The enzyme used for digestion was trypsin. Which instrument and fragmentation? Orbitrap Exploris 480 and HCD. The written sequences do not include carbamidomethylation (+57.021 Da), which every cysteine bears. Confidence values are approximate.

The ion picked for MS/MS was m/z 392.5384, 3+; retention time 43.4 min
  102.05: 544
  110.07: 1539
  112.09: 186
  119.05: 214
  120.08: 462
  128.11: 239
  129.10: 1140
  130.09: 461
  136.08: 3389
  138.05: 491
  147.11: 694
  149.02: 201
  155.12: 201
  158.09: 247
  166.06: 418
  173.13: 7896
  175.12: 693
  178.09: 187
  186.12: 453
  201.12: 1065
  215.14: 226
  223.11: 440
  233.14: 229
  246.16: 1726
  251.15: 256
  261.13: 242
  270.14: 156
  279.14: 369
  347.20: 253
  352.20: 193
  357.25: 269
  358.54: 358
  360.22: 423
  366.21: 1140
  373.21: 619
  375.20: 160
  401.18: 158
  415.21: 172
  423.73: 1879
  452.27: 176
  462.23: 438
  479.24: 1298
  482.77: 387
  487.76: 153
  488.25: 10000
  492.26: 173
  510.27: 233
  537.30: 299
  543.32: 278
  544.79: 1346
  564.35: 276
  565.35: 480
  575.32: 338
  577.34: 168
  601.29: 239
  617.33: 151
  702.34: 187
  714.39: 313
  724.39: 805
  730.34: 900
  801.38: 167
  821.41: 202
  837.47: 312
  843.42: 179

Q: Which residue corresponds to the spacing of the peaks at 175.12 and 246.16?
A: A difference of 71.04 is observed; it matches alanine (A), residue mass 71.04.

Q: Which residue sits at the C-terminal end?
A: Residue: arginine (R).

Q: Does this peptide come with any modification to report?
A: No, none.

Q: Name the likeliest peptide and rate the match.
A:
#1 SLEDRLSEAR [99%]

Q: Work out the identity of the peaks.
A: 102.05 (imm(E)) | 112.09 (imm(R-NH3)) | 158.09 (y1-NH3) | 173.13 (a2) | 175.12 (y1) | 201.12 (b2) | 223.11 (y4-NH3(2+)) | 246.16 (y2) | 366.21 (y6(2+)) | 375.20 (y3) | 401.18 (internal-EDR) | 415.21 (y7-NH3(2+)) | 423.73 (y7(2+)) | 462.23 (y4) | 479.24 (y8-H2O(2+)) | 488.25 (y8(2+)) | 544.79 (y9(2+)) | 575.32 (y5) | 601.29 (b5)
Looks chimeric with: NVHLHGYPLK/3 at m/z 393.22, with 147.11 (y1) | 357.25 (y3) | 577.34 (y5) | 714.39 (y6) | 821.41 (b7)